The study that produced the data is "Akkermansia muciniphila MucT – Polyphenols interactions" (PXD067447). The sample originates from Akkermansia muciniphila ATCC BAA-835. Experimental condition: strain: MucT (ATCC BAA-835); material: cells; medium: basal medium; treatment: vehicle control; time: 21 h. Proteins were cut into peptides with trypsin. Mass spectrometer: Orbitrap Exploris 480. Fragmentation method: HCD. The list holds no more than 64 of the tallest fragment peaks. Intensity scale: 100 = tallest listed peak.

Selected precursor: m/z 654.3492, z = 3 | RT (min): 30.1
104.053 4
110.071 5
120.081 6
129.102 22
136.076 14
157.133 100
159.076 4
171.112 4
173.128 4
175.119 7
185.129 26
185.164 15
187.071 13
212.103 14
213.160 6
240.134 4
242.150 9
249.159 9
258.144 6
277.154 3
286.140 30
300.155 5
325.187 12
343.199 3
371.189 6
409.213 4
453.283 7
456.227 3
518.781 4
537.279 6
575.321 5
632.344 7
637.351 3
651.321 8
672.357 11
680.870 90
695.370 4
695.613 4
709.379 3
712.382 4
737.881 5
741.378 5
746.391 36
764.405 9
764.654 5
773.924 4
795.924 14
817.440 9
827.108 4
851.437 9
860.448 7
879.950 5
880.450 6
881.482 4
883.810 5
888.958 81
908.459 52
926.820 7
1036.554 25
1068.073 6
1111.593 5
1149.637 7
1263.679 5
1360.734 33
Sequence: AIGEVMPNLKGSLNGASFR, 99%
Modifications: none
Molecular formula: C85H141N25O26S
Monoisotopic mass: 1960.0200 Da
Intensity explained: 82%
Bonds covered: 14 of 18
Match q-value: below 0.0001
Protein: Glyceraldehyde-3-phosphate dehydrogenase (Amuc_1417, B2UKW7)
Location: 214-232
Taxon: Akkermansia muciniphila
Stretches of unproven order: A1-I2, G15-F18
Peak annotations: 104.053 = imm. M; 120.081 = imm. F; 157.133 = a2; 159.076 = AS internal; 171.112 = IG internal; 175.119 = y1; 185.129 = b2; 187.071 = GE internal; 212.103 = PN internal; 240.134 = GSL-H2O internal; 242.150 = b3; 258.144 = GSL internal; 286.140 = GEV internal; 300.155 = IGE internal; 325.187 = PNL internal; 343.199 = a4; 371.189 = b4; 453.283 = PNLK internal; 456.227 = MPNL internal; 518.781 = y10++; 537.279 = y5; 575.321 = y11++; 632.344 = y12++; 651.321 = y6; 672.357 = y13-NH3++; 680.870 = y13++; 737.881 = y14-NH3++; 746.391 = y14++; 764.405 = y7; 795.924 = y15++; 851.437 = y8; 860.448 = y16++; 879.950 = y17-H2O++; 880.450 = y17-NH3++; 888.958 = y17++; 908.459 = y9; 1036.554 = y10; 1149.637 = y11; 1263.679 = y12; 1360.734 = y13